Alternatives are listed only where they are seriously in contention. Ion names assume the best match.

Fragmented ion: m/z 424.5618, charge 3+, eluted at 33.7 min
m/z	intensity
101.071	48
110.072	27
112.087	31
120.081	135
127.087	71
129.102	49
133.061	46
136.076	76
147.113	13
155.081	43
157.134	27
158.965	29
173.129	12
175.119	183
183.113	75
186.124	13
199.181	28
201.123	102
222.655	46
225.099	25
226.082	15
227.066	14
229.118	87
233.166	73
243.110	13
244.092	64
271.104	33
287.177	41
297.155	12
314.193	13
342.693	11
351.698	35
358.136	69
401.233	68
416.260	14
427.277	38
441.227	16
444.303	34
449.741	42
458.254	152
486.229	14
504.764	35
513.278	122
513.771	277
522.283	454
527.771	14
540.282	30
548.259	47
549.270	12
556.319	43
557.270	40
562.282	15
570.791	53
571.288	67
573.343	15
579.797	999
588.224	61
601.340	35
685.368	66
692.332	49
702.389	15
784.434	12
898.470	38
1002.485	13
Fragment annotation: 175.119 (y1), 444.303 (y3), 222.655 (y3(2+)), 573.343 (y4), 287.177 (y4(2+)), 702.389 (y5), 351.698 (y5(2+)), 401.233 (y6(2+)), 458.254 (y7(2+)), 522.283 (y8(2+)), 579.797 (y9(2+)), 229.118 (b2), 314.193 (y2-NH3), 427.277 (y3-NH3), 556.319 (y4-NH3), 685.368 (y5-NH3), 342.693 (y5-H2O(2+)), 784.434 (y6-NH3), 898.470 (y7-NH3), 449.741 (y7-NH3(2+)), 513.278 (y8-H2O(2+)), 513.771 (y8-NH3(2+)), 570.791 (y9-H2O(2+)), 571.288 (y9-NH3(2+)), 540.282 (b9-H2O(2+)), 201.123 (a2), 243.110 (internal-QN), 244.092 (internal-DQ), 358.136 (internal-DQN), 101.071 (imm Q), 112.087 (imm R-NH3)
Call: IDQNVEELRR [very strong]
Formula: C52H90N18O19
Mass error: +0.5 ppm
Matched intensity: 73%
Bond coverage: 8 of 9
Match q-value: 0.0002
Neutral mass: 1270.664 Da

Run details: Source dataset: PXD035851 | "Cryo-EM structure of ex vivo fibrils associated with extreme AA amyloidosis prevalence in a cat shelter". The analysed material came from Felis catus. Sample conditions: strain: domestic short hair; material: kidney; health: AA amyloidosis with renal failure; setting: animal shelter. Protein cleavage by trypsin. Run on Q Exactive, fragmented with HCD.